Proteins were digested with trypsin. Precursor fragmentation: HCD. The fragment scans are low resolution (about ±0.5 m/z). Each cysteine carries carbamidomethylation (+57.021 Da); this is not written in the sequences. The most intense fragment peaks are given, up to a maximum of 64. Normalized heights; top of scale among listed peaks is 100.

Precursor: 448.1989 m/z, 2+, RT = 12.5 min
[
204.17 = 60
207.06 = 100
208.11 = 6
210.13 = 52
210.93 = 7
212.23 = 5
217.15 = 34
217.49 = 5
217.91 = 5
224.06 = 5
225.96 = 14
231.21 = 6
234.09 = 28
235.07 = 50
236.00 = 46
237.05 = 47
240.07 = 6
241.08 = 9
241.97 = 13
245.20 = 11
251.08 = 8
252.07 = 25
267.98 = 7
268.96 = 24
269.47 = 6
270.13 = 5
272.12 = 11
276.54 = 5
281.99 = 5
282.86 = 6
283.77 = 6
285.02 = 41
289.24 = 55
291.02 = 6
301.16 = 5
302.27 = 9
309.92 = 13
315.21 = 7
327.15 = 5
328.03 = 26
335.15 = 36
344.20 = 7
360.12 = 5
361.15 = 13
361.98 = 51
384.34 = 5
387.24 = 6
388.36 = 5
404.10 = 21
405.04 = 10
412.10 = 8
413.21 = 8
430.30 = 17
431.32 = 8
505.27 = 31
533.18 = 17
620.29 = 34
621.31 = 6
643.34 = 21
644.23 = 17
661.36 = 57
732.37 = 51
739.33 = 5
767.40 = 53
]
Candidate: YAQEDNR (0.98)
Modifications: none
Error: +0.1 ppm
Backbone bonds with an ion: 5 of 6
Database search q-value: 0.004
Stretches of unproven order: N6-R7
Ions assigned: 207.06 = a2; 217.15 = b2-H2O; 235.07 = b2; 272.12 = y2-NH3; 289.24 = y2; 335.15 = a3; 387.24 = y3-NH3; 404.10 = y3; 533.18 = y4; 643.34 = y5-H2O; 661.36 = y5; 732.37 = y6